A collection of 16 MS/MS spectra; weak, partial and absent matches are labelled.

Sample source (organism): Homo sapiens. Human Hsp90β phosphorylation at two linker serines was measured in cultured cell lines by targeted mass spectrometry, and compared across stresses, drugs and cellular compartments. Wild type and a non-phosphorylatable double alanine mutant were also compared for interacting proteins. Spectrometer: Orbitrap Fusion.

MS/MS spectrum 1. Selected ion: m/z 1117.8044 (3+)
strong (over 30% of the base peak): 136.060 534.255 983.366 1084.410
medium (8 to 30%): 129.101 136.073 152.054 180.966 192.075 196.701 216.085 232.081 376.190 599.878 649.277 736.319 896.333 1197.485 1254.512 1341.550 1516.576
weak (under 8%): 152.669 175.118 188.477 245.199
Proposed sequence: not identified
Observed mass: 3350.391 Da

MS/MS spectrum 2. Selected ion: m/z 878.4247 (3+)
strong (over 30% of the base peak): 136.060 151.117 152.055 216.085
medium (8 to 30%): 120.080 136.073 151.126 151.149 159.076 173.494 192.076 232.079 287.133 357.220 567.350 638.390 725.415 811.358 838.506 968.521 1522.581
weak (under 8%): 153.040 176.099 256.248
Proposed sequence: unassigned
Observed mass: 2632.252 Da

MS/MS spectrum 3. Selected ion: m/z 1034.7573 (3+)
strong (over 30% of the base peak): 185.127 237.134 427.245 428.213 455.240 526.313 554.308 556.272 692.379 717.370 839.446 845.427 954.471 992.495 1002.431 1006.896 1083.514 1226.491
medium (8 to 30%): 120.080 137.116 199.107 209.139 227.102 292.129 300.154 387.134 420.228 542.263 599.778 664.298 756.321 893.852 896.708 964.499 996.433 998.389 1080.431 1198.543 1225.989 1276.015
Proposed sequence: FGIHVYQFPEC[+57.0215]DS[+79.9663]DEDEDFK[+8.0142]QQDR[+10.0083] (confidence 99%)
Elemental formula: C118[13C]12H183N28[15N]6O50PS
Precursor mass error: -0.1 ppm
Observed mass: 3101.250 Da
Fragment assignments:
185.127  y1
300.154  y2
428.213  y3
556.272  y4
692.379  y5
839.446  y6
420.228  y6++
954.471  y7
1083.514  y8
542.263  y8++
1198.543  y9
599.778  y9++
664.298  y10++
455.240  b4
554.308  b5
717.370  b6
845.427  b7
992.495  b8
756.321  y12-H3PO4++
893.852  y14-H3PO4++
1006.896  y16-H3PO4++
1080.431  y17-H3PO4++
1225.989  y19-H3PO4++
427.245  a4
526.313  a5
964.499  a8
199.107  PE-CO internal
209.139  HV-CO internal
227.102  PE internal
237.134  HV internal
292.129  YQ internal
387.134  PEC[+57.0215] internal
120.080  imm(F)
1226.491  y19-H3PO4++ M+1

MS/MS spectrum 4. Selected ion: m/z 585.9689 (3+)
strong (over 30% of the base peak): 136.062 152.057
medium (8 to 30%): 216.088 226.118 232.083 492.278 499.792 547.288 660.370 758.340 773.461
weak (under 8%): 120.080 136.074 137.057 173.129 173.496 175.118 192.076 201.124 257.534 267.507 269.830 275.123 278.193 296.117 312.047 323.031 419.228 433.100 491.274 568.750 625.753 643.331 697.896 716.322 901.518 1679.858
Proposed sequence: unknown
Observed mass: 1754.885 Da

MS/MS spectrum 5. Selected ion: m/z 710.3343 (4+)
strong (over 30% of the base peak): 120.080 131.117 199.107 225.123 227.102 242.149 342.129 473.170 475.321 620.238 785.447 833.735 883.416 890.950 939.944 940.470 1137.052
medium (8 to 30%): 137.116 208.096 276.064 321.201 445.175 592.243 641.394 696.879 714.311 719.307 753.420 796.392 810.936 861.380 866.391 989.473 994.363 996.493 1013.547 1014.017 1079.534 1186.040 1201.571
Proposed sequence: IQPEDMFVC[+57.0215]DINEK[+8.0142]DISGPS[+79.9663]PSK[+8.0142]K[+8.0142] (confidence 98%)
Elemental formula: C99[13C]18H189N24[15N]6O44PS2
Precursor mass error: +0.1 ppm
Observed mass: 2837.308 Da
Fragment assignments:
475.321  y4
796.392  y7
883.416  y8
939.944  y16++
989.473  y17++
1186.040  y20++
866.391  y22+++
242.149  b2
714.311  b6
861.380  b7
137.116  y1-H2O
641.394  y6-H3PO4
785.447  y8-H3PO4
696.879  y13-H3PO4++
753.420  y14-H3PO4++
810.936  y15-H3PO4++
890.950  y16-H3PO4++
1014.017  y18-H3PO4++
1079.534  y19-H3PO4++
1137.052  y20-H3PO4++
1201.571  y21-H3PO4++
225.123  b2-NH3
199.107  PE-CO internal
227.102  PE internal
276.064  C[+57.0215]D internal
321.201  PSK[+8.0142] internal
342.129  PED internal
473.170  PEDM internal
620.238  PEDMF internal
719.307  PEDMFV internal
120.080  imm(F)

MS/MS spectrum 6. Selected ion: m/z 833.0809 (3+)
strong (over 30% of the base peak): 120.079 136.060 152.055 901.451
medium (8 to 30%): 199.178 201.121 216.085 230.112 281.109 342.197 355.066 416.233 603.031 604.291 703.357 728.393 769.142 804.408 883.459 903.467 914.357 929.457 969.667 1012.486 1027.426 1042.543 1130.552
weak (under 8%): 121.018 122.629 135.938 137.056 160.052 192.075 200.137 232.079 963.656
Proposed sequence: no reliable match
Observed mass: 2496.221 Da

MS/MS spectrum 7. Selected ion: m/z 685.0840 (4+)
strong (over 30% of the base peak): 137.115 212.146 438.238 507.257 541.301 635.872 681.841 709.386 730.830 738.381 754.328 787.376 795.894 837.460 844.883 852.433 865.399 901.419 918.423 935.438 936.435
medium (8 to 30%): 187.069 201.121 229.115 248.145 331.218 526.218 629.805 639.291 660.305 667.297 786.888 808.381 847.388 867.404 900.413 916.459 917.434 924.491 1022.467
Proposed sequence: not identified
Observed mass: 2736.307 Da

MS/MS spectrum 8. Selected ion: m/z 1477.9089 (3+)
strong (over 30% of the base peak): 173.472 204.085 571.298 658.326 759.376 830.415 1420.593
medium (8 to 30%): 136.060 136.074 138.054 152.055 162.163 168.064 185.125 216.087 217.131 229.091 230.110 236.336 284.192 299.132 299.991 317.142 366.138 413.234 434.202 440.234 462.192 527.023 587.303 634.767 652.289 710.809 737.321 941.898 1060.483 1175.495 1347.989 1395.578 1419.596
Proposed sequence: unknown
Observed mass: 4430.705 Da

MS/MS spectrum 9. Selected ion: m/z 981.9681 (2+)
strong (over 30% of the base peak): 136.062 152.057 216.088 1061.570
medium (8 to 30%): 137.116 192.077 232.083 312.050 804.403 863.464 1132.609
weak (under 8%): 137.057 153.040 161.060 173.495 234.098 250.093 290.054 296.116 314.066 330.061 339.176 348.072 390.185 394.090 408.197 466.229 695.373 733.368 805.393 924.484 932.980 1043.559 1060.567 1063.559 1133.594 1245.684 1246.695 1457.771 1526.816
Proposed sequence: no peptide assigned
Observed mass: 1961.922 Da

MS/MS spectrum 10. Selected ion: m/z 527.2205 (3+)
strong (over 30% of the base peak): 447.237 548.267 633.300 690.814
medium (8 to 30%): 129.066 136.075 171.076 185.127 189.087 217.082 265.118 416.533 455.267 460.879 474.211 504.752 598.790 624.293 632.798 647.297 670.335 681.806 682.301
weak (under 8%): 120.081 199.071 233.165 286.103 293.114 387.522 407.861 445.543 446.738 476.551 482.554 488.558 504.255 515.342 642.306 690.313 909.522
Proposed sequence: TDS[+79.9663]TSDGR[+10.0083]PAWMR[+10.0083] (confidence 98%)
Elemental formula: C48[13C]12H95N12[15N]8O25PS
Precursor mass error: -0.3 ppm
Observed mass: 1578.640 Da
Fragment assignments:
185.127  y1
670.335  y5
447.237  y7++
504.752  y8++
548.267  y9++
598.790  y10++
217.082  b2
633.300  y11-H3PO4++
690.814  y12-H3PO4++
199.071  b2-H2O
286.103  b3-H3PO4
189.087  a2

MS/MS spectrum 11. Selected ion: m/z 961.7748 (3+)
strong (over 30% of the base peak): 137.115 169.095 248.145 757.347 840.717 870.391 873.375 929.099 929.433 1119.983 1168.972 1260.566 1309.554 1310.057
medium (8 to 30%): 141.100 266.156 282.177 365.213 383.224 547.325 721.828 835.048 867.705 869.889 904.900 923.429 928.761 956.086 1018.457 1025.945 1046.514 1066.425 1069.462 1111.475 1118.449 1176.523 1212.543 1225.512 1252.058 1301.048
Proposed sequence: no confident match
Observed mass: 2882.303 Da

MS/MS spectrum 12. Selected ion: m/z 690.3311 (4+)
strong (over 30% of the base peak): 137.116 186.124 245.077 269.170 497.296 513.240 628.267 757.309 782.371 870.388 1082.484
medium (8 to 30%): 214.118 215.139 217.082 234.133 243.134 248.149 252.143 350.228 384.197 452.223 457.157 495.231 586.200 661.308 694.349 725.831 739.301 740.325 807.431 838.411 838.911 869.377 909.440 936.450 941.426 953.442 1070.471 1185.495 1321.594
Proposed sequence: NVK[+8.0142]FPDEDEILEK[+8.0142]DEALEDEDNK[+8.0142] (confidence 99%)
Elemental formula: C98[13C]18H180N22[15N]6O48
Precursor mass error: +0.8 ppm
Observed mass: 2757.295 Da
Fragment assignments:
269.170  y2
384.197  y3
513.240  y4
628.267  y5
757.309  y6
870.388  y7
941.426  y8
1070.471  y9
1185.495  y10
1321.594  y11
661.308  y11++
725.831  y12++
782.371  y13++
838.911  y14++
214.118  b2
350.228  b3
497.296  b4
838.411  b7
953.442  b8
1082.484  b9
909.440  b15++
137.116  y1-H2O
252.143  y2-NH3
495.231  y4-H2O
739.301  y6-H2O
186.124  a2
215.139  EI-CO internal
217.082  DE-CO internal
243.134  EI internal
245.077  DE internal
452.223  K[+8.0142]DEA internal
457.157  PDED internal
586.200  PDEDE internal

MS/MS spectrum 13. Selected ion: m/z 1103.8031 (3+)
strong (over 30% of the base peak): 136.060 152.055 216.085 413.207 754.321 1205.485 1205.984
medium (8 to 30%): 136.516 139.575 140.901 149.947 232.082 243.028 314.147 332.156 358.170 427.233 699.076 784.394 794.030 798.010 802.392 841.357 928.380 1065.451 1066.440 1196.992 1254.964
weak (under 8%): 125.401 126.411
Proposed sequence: none found
Observed mass: 3308.387 Da

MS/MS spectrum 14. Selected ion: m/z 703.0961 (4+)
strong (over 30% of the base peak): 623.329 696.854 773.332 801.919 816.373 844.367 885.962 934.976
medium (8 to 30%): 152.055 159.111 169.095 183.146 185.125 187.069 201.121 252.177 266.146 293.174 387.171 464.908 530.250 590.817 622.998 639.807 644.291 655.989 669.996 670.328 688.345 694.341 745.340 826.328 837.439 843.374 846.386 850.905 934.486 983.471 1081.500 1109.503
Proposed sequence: R[+10.0083]DFTNEAPPAPLPDASAS[+79.9663]PLSPHR[+10.0083]R[+10.0083] (confidence 45%); else R[+10.0083]DFTNEAPPAPLPDASASPLS[+79.9663]PHR[+10.0083]R[+10.0083] (confidence 30%); else R[+10.0083]DFTNEAPPAPLPDAS[+79.9663]ASPLSPHR[+10.0083]R[+10.0083] (confidence 20%)
The peaks do not settle the modification site.
Observed mass: 2808.355 Da
Fragment assignments (best match):
185.125  y1
293.174  y4++
639.807  y11++
850.905  y15++
983.471  y18++
655.989  y18+++
530.250  b4
644.291  b5
773.332  b6
387.171  b6++
844.367  b7
1109.503  b10
590.817  y11-H3PO4++
696.854  y13-H3PO4++
801.919  y15-H3PO4++
837.439  y16-H3PO4++
885.962  y17-H3PO4++
934.486  y18-H3PO4++
745.340  a6
816.373  a7
1081.500  a10
169.095  AP internal
187.069  DA internal
201.121  LS internal
266.146  APP internal
934.976  y18-H3PO4++ M+1

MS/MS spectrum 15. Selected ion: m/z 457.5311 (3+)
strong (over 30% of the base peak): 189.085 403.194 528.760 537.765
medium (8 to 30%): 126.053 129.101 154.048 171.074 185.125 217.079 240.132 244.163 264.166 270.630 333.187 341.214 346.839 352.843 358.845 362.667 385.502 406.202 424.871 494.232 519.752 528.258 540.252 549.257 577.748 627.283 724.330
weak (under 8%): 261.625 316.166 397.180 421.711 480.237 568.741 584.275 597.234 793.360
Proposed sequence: SEPR[+10.0083]S[+79.9663]PSHSMR[+10.0083] (confidence 99%)
Elemental formula: C38[13C]12H84N11[15N]8O21PS
Precursor mass error: +0.1 ppm
Observed mass: 1369.571 Da
Fragment assignments:
185.125  y1
316.166  y2
403.194  y3
540.252  y4
270.630  y4++
627.283  y5
724.330  y6
362.667  y6++
577.748  y9++
385.502  y9+++
217.079  b2
480.237  b4
261.625  y4-H2O++
793.360  y7-H3PO4
397.180  y7-H3PO4++
528.760  y9-H3PO4++
568.741  y9-H2O++
549.257  b5-H3PO4
189.085  a2
424.871  precursor-H3PO4+++
264.166  PR[+10.0083] internal

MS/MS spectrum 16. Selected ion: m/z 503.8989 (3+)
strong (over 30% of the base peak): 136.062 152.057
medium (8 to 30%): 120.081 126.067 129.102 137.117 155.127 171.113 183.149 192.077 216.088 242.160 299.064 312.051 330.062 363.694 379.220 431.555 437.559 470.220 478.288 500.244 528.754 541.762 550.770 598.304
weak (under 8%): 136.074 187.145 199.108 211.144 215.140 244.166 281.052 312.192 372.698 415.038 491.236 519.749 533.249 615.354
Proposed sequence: TPLTS[+79.9663]ADEHVHSK[+8.0142] (confidence 95%)
Elemental formula: C54[13C]6H97N16[15N]2O25P
Precursor mass error: -0.2 ppm
Observed mass: 1508.675 Da
Fragment assignments:
155.127  y1
242.160  y2
379.220  y3
478.288  y4
372.698  y6++
470.220  y12+++
199.108  b2
312.192  b3
137.117  y1-H2O
363.694  y6-H2O++
500.244  y9-H3PO4++
550.770  y10-H3PO4++
171.113  a2